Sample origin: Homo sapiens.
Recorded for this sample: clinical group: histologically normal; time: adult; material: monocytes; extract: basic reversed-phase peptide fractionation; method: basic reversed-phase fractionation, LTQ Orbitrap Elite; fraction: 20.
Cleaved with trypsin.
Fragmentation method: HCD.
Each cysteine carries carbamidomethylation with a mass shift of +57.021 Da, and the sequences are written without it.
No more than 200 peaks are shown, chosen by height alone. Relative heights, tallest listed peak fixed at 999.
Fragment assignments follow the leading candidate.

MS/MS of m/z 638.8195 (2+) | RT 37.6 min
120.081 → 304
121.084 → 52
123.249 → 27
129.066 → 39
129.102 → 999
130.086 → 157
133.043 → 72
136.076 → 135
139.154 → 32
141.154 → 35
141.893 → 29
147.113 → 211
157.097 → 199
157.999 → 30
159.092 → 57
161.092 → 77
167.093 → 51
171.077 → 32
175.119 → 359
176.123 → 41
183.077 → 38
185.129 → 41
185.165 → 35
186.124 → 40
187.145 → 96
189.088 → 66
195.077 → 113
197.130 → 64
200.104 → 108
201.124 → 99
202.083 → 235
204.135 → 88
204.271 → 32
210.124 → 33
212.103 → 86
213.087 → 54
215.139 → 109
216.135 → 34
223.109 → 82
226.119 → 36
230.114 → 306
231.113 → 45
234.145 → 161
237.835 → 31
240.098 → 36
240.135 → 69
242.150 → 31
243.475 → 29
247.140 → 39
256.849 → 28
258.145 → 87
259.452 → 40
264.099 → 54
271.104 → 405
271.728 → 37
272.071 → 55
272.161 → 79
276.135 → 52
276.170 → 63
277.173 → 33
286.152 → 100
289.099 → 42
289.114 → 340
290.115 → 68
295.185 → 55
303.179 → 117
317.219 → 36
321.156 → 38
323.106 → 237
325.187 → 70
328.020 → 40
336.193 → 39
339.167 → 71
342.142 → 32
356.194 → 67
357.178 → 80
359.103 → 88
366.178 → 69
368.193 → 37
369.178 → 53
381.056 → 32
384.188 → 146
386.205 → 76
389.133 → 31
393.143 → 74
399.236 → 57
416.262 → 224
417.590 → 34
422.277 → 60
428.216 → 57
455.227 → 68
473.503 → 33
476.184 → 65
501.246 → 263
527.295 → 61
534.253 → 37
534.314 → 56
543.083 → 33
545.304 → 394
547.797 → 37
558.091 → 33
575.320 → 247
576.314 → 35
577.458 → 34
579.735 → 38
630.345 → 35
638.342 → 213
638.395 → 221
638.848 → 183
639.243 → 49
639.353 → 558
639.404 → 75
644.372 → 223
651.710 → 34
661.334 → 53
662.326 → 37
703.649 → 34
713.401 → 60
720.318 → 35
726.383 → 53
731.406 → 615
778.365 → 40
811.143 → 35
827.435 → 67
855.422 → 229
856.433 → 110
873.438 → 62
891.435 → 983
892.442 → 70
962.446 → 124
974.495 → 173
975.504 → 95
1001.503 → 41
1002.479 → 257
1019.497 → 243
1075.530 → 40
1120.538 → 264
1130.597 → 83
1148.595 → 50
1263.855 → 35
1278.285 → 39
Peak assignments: 175.12 y1; 303.18 y2; 416.26 y3; 545.30 y4; 644.37 y5; 731.41 y6; 891.44 y7; 1019.50 y8; 1120.54 y9; 157.10 b1; 258.15 b2; 386.21 b3; 286.15 y2-NH3; 399.24 y3-NH3; 527.30 y4-H2O; 713.40 y6-H2O; 501.25 y8-H2O++; 240.14 b2-H2O; 368.19 b3-H2O; 369.18 b3-NH3; 129.10 a1; 212.10 int TQ-H2O; 230.11 int TQ; 242.15 int IQ; 289.10 int QC; 476.18 int CSVE; 133.04 immonium C(cam); 176.12 y1 isotope; 892.44 y7 isotope
Proposed peptide: [Carbamyl]-ITQCSVEIQR
Probability correct: 0.99
Lower-ranked matches: n/a
PTMs: carbamylation on the N-terminus; Elemental formula: C51H89N17O19S; Theoretical neutral mass: 1275.6241 Da; Error: +0.2 ppm; Intensity explained: 40%; Bonds covered: 9 of 9; Protein's organism: Homo sapiens; Observed mass: 1275.624 Da